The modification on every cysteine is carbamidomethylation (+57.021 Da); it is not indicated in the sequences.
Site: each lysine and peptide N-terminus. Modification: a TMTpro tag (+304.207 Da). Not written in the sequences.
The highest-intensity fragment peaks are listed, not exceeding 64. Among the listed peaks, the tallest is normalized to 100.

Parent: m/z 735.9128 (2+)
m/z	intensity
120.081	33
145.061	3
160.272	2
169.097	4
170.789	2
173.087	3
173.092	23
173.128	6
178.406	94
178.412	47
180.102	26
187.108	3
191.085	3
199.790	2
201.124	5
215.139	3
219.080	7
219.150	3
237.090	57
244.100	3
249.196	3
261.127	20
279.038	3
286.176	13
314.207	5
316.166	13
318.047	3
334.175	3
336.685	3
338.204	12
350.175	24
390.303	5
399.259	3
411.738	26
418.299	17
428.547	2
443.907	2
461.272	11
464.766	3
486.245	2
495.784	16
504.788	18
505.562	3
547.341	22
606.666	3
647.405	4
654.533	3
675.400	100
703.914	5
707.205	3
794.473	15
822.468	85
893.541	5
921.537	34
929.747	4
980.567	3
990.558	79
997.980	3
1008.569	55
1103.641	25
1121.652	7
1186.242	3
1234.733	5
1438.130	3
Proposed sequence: LEQFVSILM[+15.9949]A [99%]
Mods: oxidation on M9
Formula: C61[13C]7H112N12[15N]2O19S
Calculated mass: 1469.8124 Da
Precursor error: -0.9 ppm
Bonds covered: 8 of 9
Precursor neutral mass: 1469.811 Da
Stretches of unproven order: M9-A10
Fragment matches: y2 +M[+15.9949]A 237.090, y3 +L 350.175, b1 +L 418.299, b2 +E 547.341, b3 +Q 675.400, b4 +F 822.468, b5 +V 921.537, b6 +S 1008.569, b7 +I 1121.652, b8 +L 1234.733, y2-64 173.092, y2-18 219.080, y3-64 286.176, y4-64 399.259, b6-18 990.558, b7-18 1103.641, a1 390.303, a3 647.405, a4 794.473, a5 893.541, a6 980.567, precursor-64^2 703.914, internal-VS-18 169.097, internal-SI-28 173.128, internal-VS 187.108, internal-SI 201.124, internal-LM[+15.9949] 261.127, internal-SIL 314.207, internal-FVS-18 316.166, internal-FVS 334.175, immonium F 120.081

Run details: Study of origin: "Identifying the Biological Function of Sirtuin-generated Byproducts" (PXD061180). Source species: Homo sapiens. Sample conditions: strain: HCT116; material: cell lysate; extract: soluble fraction after 48-58 °C heat gradient; multiplexed treatments: water control, O-acetyl-ADP-ribose, ADP-ribose, nicotinamide, NAD, AMP (1 mM each). Protease for the digest: trypsin. Precursors were fragmented using HCD; instrument: Orbitrap Fusion Lumos.